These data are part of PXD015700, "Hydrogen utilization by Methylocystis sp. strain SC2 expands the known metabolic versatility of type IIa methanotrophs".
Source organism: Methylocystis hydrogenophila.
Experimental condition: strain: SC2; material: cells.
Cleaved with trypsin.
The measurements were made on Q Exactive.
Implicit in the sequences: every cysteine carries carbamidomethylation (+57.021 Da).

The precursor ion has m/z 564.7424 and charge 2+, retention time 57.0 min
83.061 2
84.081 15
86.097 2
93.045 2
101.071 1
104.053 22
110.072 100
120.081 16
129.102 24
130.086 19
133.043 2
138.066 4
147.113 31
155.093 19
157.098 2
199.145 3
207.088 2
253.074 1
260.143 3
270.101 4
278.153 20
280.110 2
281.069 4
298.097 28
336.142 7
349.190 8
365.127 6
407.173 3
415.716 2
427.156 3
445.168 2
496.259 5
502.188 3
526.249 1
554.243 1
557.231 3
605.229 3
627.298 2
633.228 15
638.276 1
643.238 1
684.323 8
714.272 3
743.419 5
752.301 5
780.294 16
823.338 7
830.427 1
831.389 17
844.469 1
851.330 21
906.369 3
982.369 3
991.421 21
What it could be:
#1 HCFGMFAMK: secure
Precursor mass error: -1.1 ppm
Matched intensity: 86%
Cleavages seen: 8 of 8
Residues the ladder does not order: none
Annotated peaks:
84.081,imm K-NH3
104.053,imm M
110.072,imm H
120.081,imm F
129.102,y1-H2O
130.086,y1-NH3
133.043,imm C(cam)
147.113,y1
260.143,y2-H2O
270.101,a2
278.153,y2
298.097,b2
349.190,y3
365.127,internal CFG
407.173,internal GMFA
427.156,b3-H2O
445.168,b3
496.259,y4
502.188,b4
605.229,a5
627.298,y5
633.228,b5
684.323,y6
752.301,a6
780.294,b6
823.338,a7
831.389,y7
851.330,b7
982.369,b8
991.421,y8